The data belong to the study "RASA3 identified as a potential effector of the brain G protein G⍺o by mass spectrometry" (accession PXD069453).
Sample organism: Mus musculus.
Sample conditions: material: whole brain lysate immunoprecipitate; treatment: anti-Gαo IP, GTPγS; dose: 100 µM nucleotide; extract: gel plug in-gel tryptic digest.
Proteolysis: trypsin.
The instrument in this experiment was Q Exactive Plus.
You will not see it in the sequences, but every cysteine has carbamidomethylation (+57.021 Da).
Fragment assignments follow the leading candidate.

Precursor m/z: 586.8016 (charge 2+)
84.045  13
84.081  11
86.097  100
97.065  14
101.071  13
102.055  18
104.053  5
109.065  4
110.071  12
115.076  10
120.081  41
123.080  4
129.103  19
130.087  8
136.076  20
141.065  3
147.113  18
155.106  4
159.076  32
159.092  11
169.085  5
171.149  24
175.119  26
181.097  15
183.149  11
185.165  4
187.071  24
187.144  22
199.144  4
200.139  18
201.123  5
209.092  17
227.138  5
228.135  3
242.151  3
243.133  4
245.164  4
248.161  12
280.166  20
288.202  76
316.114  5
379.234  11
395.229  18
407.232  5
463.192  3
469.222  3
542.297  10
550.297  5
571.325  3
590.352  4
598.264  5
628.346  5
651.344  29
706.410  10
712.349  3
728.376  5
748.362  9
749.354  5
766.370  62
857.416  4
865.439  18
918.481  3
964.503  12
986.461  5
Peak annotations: 84.045 a1 | 86.097 imm(L/I) | 101.071 imm(Q) | 120.081 imm(F) | 171.149 VV-CO internal | 175.119 y1 | 181.097 a2 | 199.144 VV internal | 209.092 b2 | 280.166 a3 | 288.202 y2 | 379.234 a4 | 407.232 b4 | 550.297 y4 | 651.344 y5 | 748.362 y6-H2O | 766.370 y6 | 865.439 y7 | 964.503 y8
Candidates:
1. [Gln->pyro-Glu]-QPVVDTFDIR (confidence 0.99)
Modifications: cyclisation to pyroglutamate on the N-terminus | Molecular formula: C53H81N13O17 | Theoretical neutral mass: 1171.5873 Da | Explained intensity: 55% | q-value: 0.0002 | Protein match: Histone-arginine methyltransferase CARM1 (Carm1, Q9WVG6) | Location: 338-347 | Protein's organism: Mus musculus | Neutral mass: 1171.589 Da | Residues whose order the peaks leave open: Q1-P2, F7-D8
Apparently also in the isolation window: DAEEWFFTK (2+), giving 147.113 y1 | 187.071 b2 | 248.161 y2 | 316.114 b3 | 395.229 y3 | 542.297 y4 | 728.376 y5 | 857.416 y6 | 986.461 y7